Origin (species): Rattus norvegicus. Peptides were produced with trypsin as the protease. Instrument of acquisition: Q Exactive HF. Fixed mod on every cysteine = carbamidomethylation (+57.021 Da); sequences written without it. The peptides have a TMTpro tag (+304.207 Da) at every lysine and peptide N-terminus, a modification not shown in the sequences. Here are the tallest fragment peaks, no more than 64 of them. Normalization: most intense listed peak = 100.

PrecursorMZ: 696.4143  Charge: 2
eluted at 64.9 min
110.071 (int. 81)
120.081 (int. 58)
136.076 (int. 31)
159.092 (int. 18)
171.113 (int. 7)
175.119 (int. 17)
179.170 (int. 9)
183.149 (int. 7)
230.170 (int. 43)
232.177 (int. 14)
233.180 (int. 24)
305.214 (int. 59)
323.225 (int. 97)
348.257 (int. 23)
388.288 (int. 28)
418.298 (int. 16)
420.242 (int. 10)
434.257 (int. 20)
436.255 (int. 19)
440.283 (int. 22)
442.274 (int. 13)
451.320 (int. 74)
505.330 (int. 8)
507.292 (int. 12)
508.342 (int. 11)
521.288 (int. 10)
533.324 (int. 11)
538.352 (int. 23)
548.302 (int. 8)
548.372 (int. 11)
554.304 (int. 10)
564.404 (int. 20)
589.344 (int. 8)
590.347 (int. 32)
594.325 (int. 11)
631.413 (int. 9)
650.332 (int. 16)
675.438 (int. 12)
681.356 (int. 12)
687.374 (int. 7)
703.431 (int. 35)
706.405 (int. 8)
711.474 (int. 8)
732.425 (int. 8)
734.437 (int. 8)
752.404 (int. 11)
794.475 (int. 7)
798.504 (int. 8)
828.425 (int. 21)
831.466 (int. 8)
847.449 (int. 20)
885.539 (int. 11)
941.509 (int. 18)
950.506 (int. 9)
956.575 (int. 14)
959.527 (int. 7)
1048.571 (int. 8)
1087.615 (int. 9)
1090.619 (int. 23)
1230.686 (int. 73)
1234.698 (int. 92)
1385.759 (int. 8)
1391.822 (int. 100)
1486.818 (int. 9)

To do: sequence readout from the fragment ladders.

The precursor ion (m/z 696.4143, charge 2+) has a neutral mass of 1390.814 Da.

From a start of water plus a proton (19.018), the y ions read from the C-terminal end:
y1 451.320: +432.302 = K(+304.21)
y2 564.404: +113.084 = L/I
y3 711.474: +147.070 = F
y4 798.504: +87.030 = S
y5 885.539: +87.035 = S
y6 956.575: +71.036 = A
Last y -> MH+ (whole peptide): 435.25 = M with the terminal +304.21

b series | from N-terminus | start H+ (1.007):
b1 436.255: +435.248 = M with the terminal +304.21
b2 507.292: +71.037 = A
b3 594.325: +87.033 = S
b4 681.356: +87.031 = S
b5 828.425: +147.069 = F
b6 941.509: +113.084 = L/I
Step from the final b ion to the whole peptide (MH+ - H2O): 432.30 = K(+304.21)

The peptide in the match is MASSFLK, at 1390.814 Da by calculation. Caveat: nothing in these steps tells L from I.

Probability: 99%
Peak assignments:
precursor 1391.82
y1 451.32
tag ion 305.21
immonium F 120.08
b5 828.43
y2 564.40
b1 436.26
b6 941.51
y6 956.58
b2 507.29
b4 681.36
y5 885.54
b3 594.33
y4 798.50
y3 711.47